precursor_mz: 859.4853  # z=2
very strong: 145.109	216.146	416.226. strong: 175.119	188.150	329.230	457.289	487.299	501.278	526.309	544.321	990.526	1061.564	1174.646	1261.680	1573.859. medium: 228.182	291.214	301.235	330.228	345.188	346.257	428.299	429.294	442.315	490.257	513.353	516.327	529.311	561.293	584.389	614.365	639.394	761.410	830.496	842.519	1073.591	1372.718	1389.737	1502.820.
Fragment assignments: 145.109 = cleaved tag, 175.119 = y1, 188.150 = a1, 216.146 = b1, 301.235 = a2, 329.230 = b2, 330.228 = internal GK(+144.10), 429.294 = a3, 457.289 = b3, 490.257 = internal C(+57.02)GK(+144.10), 501.278 = y4, 516.327 = a4, 526.309 = b4-H2O, 544.321 = b4, 561.293 = internal AC(+57.02)GK(+144.10), 639.394 = b5-H2O, 830.496 = y6, 990.526 = y7, 1061.564 = y8, 1174.646 = y9, 1261.680 = y10, 1372.718 = y11-NH3, 1389.737 = y11, 1502.820 = y12
First choice: (+144.10)-ALQSLAC(+57.02)GK(+144.10)PTQR
ID confidence: very strong
Modified residues: an iTRAQ 4-plex tag on the N-terminus, carbamidomethylation on C7 and an iTRAQ 4-plex tag on K9; Theoretical neutral mass: 1716.9549 Da; Matched intensity: 69%; Measured neutral mass: 1716.956 Da; Order not shown by the fragments: G8-K9, P10-Q12

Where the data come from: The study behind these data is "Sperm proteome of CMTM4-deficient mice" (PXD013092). This one is from Mus musculus. Conditions of this sample: material: sperm; itraq mix: Cmtm4 knockout and wild type. Proteolytic enzyme: trypsin. Analysis was carried out on Q Exactive.